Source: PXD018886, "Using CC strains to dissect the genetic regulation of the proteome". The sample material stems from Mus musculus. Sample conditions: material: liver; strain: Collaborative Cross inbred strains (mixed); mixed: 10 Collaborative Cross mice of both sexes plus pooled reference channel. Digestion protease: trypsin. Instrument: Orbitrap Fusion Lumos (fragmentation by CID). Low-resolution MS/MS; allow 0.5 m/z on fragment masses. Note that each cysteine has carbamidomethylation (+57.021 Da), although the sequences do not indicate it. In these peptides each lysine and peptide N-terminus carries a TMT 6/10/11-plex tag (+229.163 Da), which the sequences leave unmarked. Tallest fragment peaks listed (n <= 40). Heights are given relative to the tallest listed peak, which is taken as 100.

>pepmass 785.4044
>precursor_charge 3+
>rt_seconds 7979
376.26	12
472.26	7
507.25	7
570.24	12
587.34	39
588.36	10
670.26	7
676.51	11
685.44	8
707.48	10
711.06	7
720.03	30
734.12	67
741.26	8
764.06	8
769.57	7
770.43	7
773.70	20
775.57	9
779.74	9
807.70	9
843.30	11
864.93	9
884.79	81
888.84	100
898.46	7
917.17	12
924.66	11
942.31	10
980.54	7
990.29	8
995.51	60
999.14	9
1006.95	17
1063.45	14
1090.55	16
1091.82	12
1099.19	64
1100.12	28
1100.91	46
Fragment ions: 376.26 = y1 +K; 507.25 = y2 +M; 670.26 = y3 +Y; 741.26 = y4 +A; 888.84 = y5 +F; 676.51 = y9++; 720.03 = y10++ +S; 884.79 = y13++ +LSE; 942.31 = y14++ +D; 1006.95 = y15++ +E; 472.26 = b2 +LE; 587.34 = b3 +D; 734.12 = b11++; 807.70 = b12++ +F; 843.30 = b13++ +A; 924.66 = b14++ +Y; 990.29 = b15++ +M; 711.06 = y10-H2O++; 775.57 = y11-H2O++; 769.57 = b5-H2O; 898.46 = b6-H2O; 570.24 = y7++ or b3-NH3; 779.74 = precursor-H2O+++; 588.36 = b3 13C
Top candidate: LEDLSESIVNDFAYMK and a sodium ion in place of a proton (+21.982 Da), position not fixed by the fragments
Posterior probability: 90%
Protein match: Transmembrane emp24 domain-containing protein 10 (Tmed10, Q9D1D4); Residues: 154-169; Precursor neutral mass: 2353.191 Da